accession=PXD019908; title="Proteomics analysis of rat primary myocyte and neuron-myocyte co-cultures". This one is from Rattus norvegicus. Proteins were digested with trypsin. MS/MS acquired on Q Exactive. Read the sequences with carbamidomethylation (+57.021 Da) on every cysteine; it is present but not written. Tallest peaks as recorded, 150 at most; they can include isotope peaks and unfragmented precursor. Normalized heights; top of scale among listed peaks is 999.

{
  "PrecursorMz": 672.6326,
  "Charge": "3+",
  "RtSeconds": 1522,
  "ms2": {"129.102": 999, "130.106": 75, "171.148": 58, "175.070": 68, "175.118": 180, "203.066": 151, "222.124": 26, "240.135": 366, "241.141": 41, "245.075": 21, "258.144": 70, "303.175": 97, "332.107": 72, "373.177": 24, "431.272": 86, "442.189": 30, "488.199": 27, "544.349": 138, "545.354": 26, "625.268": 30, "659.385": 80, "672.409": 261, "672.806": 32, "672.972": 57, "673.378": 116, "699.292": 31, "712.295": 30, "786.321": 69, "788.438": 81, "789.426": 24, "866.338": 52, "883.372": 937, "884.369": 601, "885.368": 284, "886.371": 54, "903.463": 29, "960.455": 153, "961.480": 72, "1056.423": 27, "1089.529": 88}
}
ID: KEDDHSSQEGDEDLKQR
ID confidence: 99%
Molecular formula: C79H126N26O36 | Precursor mass error: -3.4 ppm | Matched intensity: 25% | Source protein: Histidine-rich calcium binding protein (Hrc, Q80W59) | Residues: 544-560 | Order not fixed by the main ion series: K1-E2, S7-Q8
What each peak is:
y1	175.12
b2-18	240.14
b2-18 iso1	241.14
b2	258.14
y2	303.18
b3	373.18
y3	431.27
b4	488.20
y4	544.35
y4 iso1	545.35
b5	625.27
y5	659.39
b6	712.30
y6	788.44
y7	903.46
b9	1056.42
y9	1089.53